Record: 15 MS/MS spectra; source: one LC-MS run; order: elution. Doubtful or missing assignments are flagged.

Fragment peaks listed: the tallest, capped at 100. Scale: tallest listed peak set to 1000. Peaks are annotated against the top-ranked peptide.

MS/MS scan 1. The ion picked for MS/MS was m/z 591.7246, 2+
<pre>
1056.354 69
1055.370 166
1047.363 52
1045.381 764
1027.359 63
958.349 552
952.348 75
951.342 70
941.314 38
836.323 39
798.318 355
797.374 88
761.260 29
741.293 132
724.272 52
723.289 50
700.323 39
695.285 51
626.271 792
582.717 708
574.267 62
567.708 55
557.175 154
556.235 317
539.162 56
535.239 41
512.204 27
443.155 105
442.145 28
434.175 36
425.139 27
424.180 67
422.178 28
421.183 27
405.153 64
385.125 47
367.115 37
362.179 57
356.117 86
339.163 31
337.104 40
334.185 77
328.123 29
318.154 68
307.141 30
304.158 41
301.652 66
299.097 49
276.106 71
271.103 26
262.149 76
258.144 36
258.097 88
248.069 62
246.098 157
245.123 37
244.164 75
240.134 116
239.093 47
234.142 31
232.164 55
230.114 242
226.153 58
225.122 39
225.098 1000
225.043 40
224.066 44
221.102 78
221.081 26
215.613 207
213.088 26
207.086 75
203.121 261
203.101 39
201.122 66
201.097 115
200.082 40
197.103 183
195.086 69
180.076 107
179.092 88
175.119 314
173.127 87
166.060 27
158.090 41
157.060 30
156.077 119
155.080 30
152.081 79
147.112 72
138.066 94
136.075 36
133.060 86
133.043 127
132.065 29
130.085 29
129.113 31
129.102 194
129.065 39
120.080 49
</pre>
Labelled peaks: 175.12 -> y1 +R, 262.15 -> y2 +S, 422.18 -> y3 +C[Carbamidomethyl], 626.27 -> y5 +GF, 741.29 -> y6 +D, 798.32 -> y7 +G, 958.35 -> y8 +C[Carbamidomethyl], 1045.38 -> y9 +S, 225.10 -> b2 +HS, 385.13 -> b3 +C[Carbamidomethyl], 442.15 -> b4 +G, 557.18 -> b5 +D, 761.26 -> b7 +GF, 158.09 -> y1-NH3, 245.12 -> y2-NH3, 405.15 -> y3-NH3, 723.29 -> y6-H2O, 724.27 -> y6-NH3, 941.31 -> y8-NH3, 1027.36 -> y9-H2O, 207.09 -> b2-H2O, 367.12 -> b3-H2O, 539.16 -> b5-H2O, 197.10 -> a2, 582.72 -> parent-H2O++, 248.07 -> SC[Carbamidomethyl] internal, 120.08 -> Imm-F, 129.11 -> Imm-R, 133.04 -> Imm-C(cam)
Assignment: HSC[Carbamidomethyl]GDGFC[Carbamidomethyl]SR
Reliability: 99%
Modifications: carbamidomethylation on C3 and carbamidomethylation on C8
Protein's organism: Mus musculus

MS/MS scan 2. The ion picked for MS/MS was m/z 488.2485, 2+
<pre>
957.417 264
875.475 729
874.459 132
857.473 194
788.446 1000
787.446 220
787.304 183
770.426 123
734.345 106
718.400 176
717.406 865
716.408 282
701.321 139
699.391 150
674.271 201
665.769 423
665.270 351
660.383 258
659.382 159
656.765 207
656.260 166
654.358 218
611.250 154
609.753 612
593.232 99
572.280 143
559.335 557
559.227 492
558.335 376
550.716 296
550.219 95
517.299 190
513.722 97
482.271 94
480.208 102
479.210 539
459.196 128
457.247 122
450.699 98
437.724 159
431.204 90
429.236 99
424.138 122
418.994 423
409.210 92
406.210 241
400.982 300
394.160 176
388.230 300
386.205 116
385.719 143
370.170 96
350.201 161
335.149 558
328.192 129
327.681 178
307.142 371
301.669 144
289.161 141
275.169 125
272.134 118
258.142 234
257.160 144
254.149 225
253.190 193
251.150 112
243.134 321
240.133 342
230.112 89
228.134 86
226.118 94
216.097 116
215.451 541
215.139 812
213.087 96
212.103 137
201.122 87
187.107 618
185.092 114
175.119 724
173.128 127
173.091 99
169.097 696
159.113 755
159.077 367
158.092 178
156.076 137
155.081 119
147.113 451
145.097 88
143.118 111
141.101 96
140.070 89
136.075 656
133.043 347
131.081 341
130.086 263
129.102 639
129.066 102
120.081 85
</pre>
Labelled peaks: 147.11 -> y1 +K, 275.17 -> y2 +Q, 517.30 -> y4 +LE, 654.36 -> y5 +H, 327.68 -> y5++, 409.21 -> y6++ +Y, 874.46 -> y7 +G, 437.72 -> y7++, 159.08 -> b2 +TG, 459.20 -> b4 +YH, 572.28 -> b5 +L, 701.32 -> b6 +E, 129.10 -> y1-H2O, 130.09 -> y1-NH3, 257.16 -> y2-H2O, 258.14 -> y2-NH3, 386.21 -> y3-H2O, 131.08 -> a2, 431.20 -> a4, 136.08 -> Imm-Y
Assignment: TGYHLEQK
Reliability: 95%
Modifications: none
Protein's organism: Mus musculus

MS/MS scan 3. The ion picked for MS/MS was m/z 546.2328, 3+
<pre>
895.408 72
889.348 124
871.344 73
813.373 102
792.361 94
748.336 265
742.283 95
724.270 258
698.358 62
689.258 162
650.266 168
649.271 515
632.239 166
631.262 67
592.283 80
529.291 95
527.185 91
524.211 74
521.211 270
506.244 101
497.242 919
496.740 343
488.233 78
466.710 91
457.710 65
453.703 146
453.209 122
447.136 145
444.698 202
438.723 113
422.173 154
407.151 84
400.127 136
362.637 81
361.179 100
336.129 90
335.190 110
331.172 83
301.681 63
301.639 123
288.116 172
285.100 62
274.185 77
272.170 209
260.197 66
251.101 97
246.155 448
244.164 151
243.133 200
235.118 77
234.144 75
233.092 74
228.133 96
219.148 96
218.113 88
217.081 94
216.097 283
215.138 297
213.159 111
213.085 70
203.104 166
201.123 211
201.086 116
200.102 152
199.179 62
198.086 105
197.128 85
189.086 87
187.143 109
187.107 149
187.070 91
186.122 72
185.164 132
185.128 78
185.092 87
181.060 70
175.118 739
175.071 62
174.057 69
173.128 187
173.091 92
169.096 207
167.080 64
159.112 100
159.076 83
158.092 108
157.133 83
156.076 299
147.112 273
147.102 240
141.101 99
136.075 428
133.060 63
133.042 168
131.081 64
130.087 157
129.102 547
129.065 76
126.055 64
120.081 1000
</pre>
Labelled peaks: 175.12 -> y1 +R, 246.16 -> y2 +A, 361.18 -> y3 +D, 521.21 -> y4 +C[Carbamidomethyl], 649.27 -> y5 +Q, 748.34 -> y6 +V, 895.41 -> y7 +F, 285.10 -> b2 +HM[Oxidation], 400.13 -> b3 +D, 742.28 -> b7, 889.35 -> b8 +F, 158.09 -> y1-NH3, 631.26 -> y5-H2O, 632.24 -> y5-NH3, 336.13 -> b3-CH4SO, 724.27 -> b7-H2O, 362.64 -> b7-H2O++, 871.34 -> b8-H2O, 120.08 -> Imm-F, 133.04 -> Imm-C(cam)
Assignment: HM[Oxidation]DPSGTFVQC[Carbamidomethyl]DAR
Reliability: 98%
Modifications: oxidation on M2 and carbamidomethylation on C11
Protein's organism: Mus musculus

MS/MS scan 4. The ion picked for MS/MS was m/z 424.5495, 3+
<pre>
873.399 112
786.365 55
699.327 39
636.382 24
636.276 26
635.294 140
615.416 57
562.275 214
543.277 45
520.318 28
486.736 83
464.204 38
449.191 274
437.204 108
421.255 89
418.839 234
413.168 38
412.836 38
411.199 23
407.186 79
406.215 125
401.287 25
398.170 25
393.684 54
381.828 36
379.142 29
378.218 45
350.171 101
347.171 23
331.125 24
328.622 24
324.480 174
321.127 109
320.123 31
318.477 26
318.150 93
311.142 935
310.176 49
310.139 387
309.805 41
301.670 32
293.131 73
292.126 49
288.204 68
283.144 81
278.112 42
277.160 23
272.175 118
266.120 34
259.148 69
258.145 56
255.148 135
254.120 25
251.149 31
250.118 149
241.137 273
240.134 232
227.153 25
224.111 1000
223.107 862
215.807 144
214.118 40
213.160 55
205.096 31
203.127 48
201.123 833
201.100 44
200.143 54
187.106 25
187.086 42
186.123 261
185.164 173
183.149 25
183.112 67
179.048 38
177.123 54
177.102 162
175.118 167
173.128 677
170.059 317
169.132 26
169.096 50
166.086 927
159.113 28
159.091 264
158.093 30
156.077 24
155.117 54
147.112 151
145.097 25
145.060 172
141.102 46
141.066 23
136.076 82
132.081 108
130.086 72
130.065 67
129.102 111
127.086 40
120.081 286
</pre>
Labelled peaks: no assignments
Assignment: unassigned

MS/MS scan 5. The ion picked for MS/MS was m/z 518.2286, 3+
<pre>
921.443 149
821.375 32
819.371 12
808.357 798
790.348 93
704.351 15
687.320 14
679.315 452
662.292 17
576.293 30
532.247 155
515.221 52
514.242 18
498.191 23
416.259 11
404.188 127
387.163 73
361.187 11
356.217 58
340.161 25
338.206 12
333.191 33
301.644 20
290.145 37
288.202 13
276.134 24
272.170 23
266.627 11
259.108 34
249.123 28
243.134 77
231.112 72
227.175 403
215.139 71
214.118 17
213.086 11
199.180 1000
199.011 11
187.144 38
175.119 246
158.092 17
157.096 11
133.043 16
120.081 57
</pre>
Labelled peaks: 175.12 -> y1 +R, 288.20 -> y2 +L, 416.26 -> y3 +Q, 576.29 -> y4 +C[Carbamidomethyl], 704.35 -> y5 +Q, 819.37 -> y6 +D, 157.10 -> b2 +VG, 214.12 -> b3 +G, 361.19 -> b4 +F, 158.09 -> y1-NH3, 687.32 -> y5-NH3, 333.19 -> a4, 120.08 -> Imm-F, 133.04 -> Imm-C(cam)
Assignment: VGGFPDC[Carbamidomethyl]DQC[Carbamidomethyl]QLR selected as M+1
Reliability: 90%
Modifications: carbamidomethylation on C7 and carbamidomethylation on C10
Protein's organism: Mus musculus

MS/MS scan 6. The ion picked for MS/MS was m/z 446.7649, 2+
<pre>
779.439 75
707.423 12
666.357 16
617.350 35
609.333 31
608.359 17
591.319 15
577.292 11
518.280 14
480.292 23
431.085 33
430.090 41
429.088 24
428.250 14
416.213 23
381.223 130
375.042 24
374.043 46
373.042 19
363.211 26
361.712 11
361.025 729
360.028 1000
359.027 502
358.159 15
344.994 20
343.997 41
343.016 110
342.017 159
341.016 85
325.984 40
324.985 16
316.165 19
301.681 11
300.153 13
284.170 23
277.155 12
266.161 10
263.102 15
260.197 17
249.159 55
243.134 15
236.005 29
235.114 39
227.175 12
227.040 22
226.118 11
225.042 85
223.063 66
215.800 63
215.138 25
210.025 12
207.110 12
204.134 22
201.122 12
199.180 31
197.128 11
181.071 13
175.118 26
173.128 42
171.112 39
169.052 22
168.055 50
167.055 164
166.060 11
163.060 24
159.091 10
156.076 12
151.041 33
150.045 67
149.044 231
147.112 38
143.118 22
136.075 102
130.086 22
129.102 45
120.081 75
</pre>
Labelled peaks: 147.11 -> y1 +K, 284.17 -> y2 +H, 381.22 -> y3 +P, 480.29 -> y4 +V, 609.33 -> y5 +E, 361.71 -> y6++ +I, 779.44 -> y7 +G, 171.11 -> b2 +IG, 129.10 -> y1-H2O, 130.09 -> y1-NH3, 266.16 -> y2-H2O, 363.21 -> y3-H2O, 591.32 -> y5-H2O, 143.12 -> a2
Assignment: IGIEVPHK
Reliability: 90%
Modifications: none
Protein's organism: Mus musculus

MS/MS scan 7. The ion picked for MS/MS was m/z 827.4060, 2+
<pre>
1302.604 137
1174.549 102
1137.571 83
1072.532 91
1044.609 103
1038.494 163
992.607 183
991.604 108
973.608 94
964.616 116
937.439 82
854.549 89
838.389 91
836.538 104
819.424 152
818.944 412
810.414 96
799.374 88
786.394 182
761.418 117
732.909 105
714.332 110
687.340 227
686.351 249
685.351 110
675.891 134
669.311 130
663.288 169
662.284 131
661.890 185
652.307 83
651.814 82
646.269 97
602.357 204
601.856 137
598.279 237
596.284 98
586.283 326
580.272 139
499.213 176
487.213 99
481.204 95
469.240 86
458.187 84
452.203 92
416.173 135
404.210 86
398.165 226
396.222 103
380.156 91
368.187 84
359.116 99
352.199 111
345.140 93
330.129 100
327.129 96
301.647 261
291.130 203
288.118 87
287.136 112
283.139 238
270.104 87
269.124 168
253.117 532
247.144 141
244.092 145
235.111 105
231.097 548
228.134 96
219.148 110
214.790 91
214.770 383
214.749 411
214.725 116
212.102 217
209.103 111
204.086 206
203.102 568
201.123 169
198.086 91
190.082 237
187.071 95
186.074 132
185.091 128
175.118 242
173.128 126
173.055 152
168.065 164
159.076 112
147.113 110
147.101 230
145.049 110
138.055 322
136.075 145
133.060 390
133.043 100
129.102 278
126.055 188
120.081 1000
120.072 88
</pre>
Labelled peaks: 253.12 -> y2 +FS, 838.39 -> y7, 469.24 -> y8++ +V, 1038.49 -> y9 +T, 1137.57 -> y10 +V, 231.10 -> b2 +TE, 288.12 -> b3 +G, 345.14 -> b4 +G, 416.17 -> b5 +A, 1174.55 -> b12, 1302.60 -> b13 +Q, 651.81 -> b13++, 235.11 -> y2-H2O, 270.10 -> b3-H2O, 327.13 -> b4-H2O, 398.17 -> b5-H2O, 499.21 -> b6-H2O, 598.28 -> b7-H2O, 203.10 -> a2, 244.09 -> EGG internal, 287.14 -> GGAT internal, 359.12 -> DDQ internal, 458.19 -> DDQV internal, 487.21 -> KDDQ internal, 120.08 -> Imm-F
Assignment: TEGGATVTVKDDQVFS
Reliability: 99%
Modifications: none
Protein's organism: Mus musculus

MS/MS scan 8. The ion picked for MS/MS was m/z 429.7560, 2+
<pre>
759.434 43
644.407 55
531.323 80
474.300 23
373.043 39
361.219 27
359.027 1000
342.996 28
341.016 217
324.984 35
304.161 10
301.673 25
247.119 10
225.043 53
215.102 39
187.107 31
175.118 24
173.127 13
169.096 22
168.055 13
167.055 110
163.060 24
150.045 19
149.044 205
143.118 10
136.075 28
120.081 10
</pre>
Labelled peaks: 175.12 -> y1 +R, 361.22 -> y3 +SV, 474.30 -> y4 +I, 531.32 -> y5 +G, 644.41 -> y6 +L, 759.43 -> y7 +D, 215.10 -> b2 +VD, 187.11 -> a2
Assignment: VDLGISVR
Reliability: 90%
Modifications: none
Protein's organism: Mus musculus

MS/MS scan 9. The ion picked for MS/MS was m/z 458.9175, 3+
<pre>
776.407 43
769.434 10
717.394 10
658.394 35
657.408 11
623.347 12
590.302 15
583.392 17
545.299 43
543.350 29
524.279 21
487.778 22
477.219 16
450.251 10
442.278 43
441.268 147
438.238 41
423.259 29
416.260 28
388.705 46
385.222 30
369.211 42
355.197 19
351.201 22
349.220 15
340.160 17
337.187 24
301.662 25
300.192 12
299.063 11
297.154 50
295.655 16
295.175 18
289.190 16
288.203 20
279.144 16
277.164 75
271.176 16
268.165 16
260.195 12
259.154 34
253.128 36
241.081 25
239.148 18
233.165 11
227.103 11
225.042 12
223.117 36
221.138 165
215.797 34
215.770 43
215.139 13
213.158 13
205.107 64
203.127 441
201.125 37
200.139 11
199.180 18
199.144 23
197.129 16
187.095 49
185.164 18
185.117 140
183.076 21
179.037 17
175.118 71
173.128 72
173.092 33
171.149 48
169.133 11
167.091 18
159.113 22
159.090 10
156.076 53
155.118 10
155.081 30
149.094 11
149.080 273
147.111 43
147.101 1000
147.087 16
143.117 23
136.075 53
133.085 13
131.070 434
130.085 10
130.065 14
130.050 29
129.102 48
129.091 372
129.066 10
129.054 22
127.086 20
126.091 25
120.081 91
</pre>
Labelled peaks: 156.08 -> y1 +H, 253.13 -> y2 +P, 340.16 -> y3 +S, 477.22 -> y4 +H, 590.30 -> y5 +L, 295.66 -> y5++, 776.41 -> y7 +SV, 388.71 -> y7++, 438.24 -> y8++ +V, 487.78 -> y9++ +V, 623.35 -> y12++ +ASI, 183.08 -> b2-H2O, 173.09 -> a2
Assignment: EASIVVSVLHSPH
Reliability: 90%
Modifications: none
Protein's organism: Mus musculus

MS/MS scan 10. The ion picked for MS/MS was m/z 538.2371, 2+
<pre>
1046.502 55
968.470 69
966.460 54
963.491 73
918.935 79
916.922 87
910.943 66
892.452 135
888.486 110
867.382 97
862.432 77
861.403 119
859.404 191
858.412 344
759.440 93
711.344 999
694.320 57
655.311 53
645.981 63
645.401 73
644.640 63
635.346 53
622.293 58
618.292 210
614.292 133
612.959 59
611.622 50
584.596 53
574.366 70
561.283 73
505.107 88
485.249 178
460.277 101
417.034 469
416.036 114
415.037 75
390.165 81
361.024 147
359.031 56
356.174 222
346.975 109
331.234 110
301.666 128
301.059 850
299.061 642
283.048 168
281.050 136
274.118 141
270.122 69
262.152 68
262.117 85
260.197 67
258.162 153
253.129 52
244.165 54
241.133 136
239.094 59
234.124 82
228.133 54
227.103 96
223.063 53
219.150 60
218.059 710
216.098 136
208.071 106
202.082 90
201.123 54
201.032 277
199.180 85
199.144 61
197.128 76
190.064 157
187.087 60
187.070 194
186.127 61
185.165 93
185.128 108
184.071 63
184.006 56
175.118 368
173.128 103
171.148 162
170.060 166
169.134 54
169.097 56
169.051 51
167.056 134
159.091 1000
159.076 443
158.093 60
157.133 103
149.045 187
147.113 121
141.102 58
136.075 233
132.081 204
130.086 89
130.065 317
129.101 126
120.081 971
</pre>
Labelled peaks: 175.12 -> y1 +R, 485.25 -> y3 +YF, 614.29 -> y4 +E, 711.34 -> y5 +P, 356.17 -> y5++, 858.41 -> y6 +F, 218.06 -> b2 +GC[Carbamidomethyl], 158.09 -> y1-NH3, 694.32 -> y5-NH3, 190.06 -> a2, 390.17 -> PEY internal, 120.08 -> Imm-F, 136.08 -> Imm-Y
Assignment: GC[Carbamidomethyl]FPEYFR
Reliability: 99%
Modifications: carbamidomethylation on C2
Protein's organism: Mus musculus

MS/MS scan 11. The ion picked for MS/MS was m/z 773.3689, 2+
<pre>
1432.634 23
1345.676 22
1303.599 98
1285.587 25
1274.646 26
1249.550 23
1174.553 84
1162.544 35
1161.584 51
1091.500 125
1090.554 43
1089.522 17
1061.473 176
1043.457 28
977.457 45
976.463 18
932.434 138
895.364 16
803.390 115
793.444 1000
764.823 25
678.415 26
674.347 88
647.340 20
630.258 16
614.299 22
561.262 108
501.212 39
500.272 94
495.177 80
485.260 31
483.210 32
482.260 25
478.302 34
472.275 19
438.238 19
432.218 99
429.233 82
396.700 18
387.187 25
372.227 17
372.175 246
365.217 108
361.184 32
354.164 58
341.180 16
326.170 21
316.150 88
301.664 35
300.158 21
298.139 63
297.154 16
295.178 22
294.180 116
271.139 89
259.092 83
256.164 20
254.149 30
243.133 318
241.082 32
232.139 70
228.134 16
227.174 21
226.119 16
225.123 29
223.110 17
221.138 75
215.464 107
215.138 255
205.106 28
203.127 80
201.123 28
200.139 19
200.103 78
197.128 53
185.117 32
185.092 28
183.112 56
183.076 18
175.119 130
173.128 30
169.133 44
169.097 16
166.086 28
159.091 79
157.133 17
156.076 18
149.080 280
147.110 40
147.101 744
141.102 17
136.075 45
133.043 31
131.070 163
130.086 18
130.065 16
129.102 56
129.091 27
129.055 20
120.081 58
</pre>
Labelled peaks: 175.12 -> y1 +R, 361.18 -> y2 +E[Carbamidomethyl], 432.22 -> y3 +A, 561.26 -> y4 +E, 674.35 -> y5 +I, 803.39 -> y6 +E, 932.43 -> y7 +E, 1061.47 -> y8 +E, 1174.55 -> y9 +L, 1303.60 -> y10 +E, 1432.63 -> y11 +E, 243.13 -> b2 +IE, 372.18 -> b3 +E, 485.26 -> b4 +L, 614.30 -> b5 +E, 1043.46 -> y8-H2O, 1285.59 -> y10-H2O, 225.12 -> b2-H2O, 354.16 -> b3-H2O, 215.14 -> a2
Assignment: IEELEEEIEAE[Carbamidomethyl]R
Reliability: 35%
Alternative assignments: IEELEEELEAE[Carbamidomethyl]R (prob. 35%)

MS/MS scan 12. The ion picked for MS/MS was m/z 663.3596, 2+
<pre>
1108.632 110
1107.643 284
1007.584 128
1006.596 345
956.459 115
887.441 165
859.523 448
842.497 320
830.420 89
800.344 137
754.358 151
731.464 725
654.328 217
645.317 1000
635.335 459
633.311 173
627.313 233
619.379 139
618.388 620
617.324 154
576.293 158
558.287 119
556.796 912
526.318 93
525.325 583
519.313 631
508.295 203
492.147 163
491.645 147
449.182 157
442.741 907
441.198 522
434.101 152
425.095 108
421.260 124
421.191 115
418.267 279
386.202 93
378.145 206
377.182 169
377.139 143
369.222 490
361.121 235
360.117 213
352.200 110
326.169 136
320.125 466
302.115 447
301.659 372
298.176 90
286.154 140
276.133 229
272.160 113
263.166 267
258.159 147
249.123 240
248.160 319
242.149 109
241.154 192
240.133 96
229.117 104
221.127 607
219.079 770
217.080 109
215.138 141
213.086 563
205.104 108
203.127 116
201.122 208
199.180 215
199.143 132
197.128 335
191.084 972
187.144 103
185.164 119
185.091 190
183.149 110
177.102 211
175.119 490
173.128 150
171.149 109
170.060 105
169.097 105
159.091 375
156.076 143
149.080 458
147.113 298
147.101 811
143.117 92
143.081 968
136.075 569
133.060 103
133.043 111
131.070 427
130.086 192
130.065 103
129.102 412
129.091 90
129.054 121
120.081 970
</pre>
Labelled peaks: 147.11 -> y1 +K, 248.16 -> y2 +T, 418.27 -> y4 +GL, 519.31 -> y5 +T, 618.39 -> y6 +V, 731.46 -> y7 +I, 859.52 -> y8 +Q, 1006.60 -> y9 +F, 1107.64 -> y10 +T, 219.08 -> b2 +SM, 320.13 -> b3 +T, 129.10 -> y1-H2O, 130.09 -> y1-NH3, 842.50 -> y8-NH3, 421.26 -> y8-H2O++, 302.12 -> b3-H2O, 449.18 -> b4-H2O, 191.08 -> a2, 272.16 -> TGL internal, 377.18 -> TFQ internal, 120.08 -> Imm-F
Assignment: SMTFQIVTGLTK
Reliability: 99%
Modifications: none
Protein's organism: Mus musculus

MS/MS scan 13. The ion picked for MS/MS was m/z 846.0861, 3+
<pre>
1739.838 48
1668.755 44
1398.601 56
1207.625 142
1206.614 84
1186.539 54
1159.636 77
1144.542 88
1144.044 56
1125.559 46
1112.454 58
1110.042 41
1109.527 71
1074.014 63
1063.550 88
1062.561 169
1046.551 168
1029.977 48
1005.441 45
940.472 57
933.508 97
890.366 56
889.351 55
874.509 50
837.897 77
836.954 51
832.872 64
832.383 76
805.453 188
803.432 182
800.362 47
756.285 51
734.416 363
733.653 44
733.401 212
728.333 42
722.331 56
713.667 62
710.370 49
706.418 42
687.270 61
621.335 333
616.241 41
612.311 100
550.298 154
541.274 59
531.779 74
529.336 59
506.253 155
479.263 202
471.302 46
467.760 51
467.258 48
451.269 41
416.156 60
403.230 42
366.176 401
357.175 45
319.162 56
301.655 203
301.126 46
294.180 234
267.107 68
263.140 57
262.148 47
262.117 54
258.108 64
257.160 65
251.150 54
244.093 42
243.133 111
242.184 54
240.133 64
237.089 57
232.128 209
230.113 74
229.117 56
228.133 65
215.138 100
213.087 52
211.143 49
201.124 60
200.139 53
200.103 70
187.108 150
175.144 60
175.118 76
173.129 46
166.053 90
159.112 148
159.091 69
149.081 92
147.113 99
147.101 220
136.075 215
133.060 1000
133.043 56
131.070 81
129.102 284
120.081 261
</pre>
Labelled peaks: 133.06 -> y1 +N, 232.13 -> y2 +V, 319.16 -> y3 +S, 1005.44 -> y9, 229.12 -> b2 +VE, 366.18 -> b3 +H, 479.26 -> b4 +I, 240.13 -> b4++, 550.30 -> b5 +A, 621.34 -> b6 +A, 734.42 -> b7 +L, 805.45 -> b8 +A, 403.23 -> b8++, 933.51 -> b9 +Q, 467.26 -> b9++, 1062.56 -> b10 +E, 531.78 -> b10++, 1074.01 -> b19++, 1109.53 -> b20++ +A, 1029.98 -> b18-NH3++, 1144.04 -> b21-H2O++, 1144.54 -> b21-NH3++, 201.12 -> a2, 706.42 -> a7, 230.11 -> AAS internal, 357.18 -> ELN internal, 416.16 -> DYH internal, 136.08 -> Imm-Y, 467.76 -> b9++ 13C
Assignment: VEHIAALAQELNELDYHEAASVN
Reliability: 99%
Modifications: none
Protein's organism: Mus musculus

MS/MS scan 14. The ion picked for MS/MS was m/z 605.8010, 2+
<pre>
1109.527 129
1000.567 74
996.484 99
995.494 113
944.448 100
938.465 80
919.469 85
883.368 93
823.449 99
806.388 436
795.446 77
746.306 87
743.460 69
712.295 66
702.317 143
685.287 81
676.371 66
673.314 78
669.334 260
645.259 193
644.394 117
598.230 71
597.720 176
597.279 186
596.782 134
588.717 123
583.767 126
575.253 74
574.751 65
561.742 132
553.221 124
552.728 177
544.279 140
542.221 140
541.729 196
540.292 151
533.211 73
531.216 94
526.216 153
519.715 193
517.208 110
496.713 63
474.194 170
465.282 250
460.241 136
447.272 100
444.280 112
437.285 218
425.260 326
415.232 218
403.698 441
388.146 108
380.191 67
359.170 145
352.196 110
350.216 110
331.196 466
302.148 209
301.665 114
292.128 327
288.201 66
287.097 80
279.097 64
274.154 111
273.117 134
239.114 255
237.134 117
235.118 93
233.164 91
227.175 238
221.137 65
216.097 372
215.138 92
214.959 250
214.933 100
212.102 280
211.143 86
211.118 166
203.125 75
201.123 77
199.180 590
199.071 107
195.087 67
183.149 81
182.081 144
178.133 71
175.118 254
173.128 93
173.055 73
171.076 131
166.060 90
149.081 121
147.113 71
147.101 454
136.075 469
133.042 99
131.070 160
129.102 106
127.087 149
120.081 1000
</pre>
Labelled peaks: 175.12 -> y1 +R, 288.20 -> y2 +L, 425.26 -> y3 +H, 540.29 -> y4 +D, 669.33 -> y5 +E, 806.39 -> y6 +H, 403.70 -> y6++, 919.47 -> y7 +I, 460.24 -> y7++, 292.13 -> b3 +SGF, 597.28 -> parent-NH3++, 380.19 -> IHE internal, 120.08 -> Imm-F
Assignment: SGFIHEDHLR
Reliability: 99%
Modifications: none
Protein's organism: Mus musculus

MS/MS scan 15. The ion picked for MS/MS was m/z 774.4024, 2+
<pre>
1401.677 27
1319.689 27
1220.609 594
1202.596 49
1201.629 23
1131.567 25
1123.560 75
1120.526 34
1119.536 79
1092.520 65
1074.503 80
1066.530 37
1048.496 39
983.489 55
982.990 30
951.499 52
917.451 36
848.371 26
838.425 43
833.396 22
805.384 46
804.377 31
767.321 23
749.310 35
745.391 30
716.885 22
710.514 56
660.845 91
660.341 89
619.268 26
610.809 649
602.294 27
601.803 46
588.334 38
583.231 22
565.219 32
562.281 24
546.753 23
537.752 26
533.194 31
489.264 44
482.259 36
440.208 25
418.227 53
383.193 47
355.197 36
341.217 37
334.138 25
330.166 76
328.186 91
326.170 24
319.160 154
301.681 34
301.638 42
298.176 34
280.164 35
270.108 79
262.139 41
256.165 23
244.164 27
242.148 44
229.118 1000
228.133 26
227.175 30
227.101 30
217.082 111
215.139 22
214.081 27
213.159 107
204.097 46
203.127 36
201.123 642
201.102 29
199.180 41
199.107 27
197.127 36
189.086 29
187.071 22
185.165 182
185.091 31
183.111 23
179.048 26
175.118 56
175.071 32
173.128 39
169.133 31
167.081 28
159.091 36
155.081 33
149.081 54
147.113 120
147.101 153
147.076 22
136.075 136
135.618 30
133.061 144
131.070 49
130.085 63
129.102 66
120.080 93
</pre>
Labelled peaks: 147.11 -> y1 +K, 262.14 -> y2 +D, 319.16 -> y3 +G, 418.23 -> y4 +V, 489.26 -> y5 +A, 588.33 -> y6 +V, 838.43 -> y8 +VE[Cation:Na], 951.50 -> y9 +I, 1066.53 -> y10 +D, 1123.56 -> y11 +G, 562.28 -> y11++, 1220.61 -> y12 +P, 610.81 -> y12++, 1319.69 -> y13 +V, 660.34 -> y13++, 716.89 -> y14++ +I, 229.12 -> b2 +DI, 328.19 -> b3 +V, 482.26 -> b5 +PG, 1401.68 -> b14, 129.10 -> y1-H2O, 130.09 -> y1-NH3, 1202.60 -> y12-H2O, 601.80 -> y12-H2O++, 602.29 -> y12-NH3++, 201.12 -> a2, 155.08 -> PG internal, 169.13 -> VP-CO internal, 185.17 -> IV-CO internal, 197.13 -> VP internal, 213.16 -> IV internal, 228.13 -> AVG internal, 270.11 -> PGD internal, 383.19 -> PGDI internal, 660.85 -> y13++ 13C
Assignment: DIVPGDIVEVAVGDK and a sodium ion in place of a proton (+21.982 Da), position not fixed by the fragments
Reliability: 90%

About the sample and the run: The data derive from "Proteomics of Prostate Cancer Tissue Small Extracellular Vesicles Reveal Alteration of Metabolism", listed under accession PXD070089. Taxonomy: Mus musculus. Experimental condition: material: prostate tissue small extracellular vesicles; extract: ultracentrifugation with iodixanol density cushion. Protein cleavage by trypsin. Precursors were fragmented using HCD; instrument: Q Exactive HF.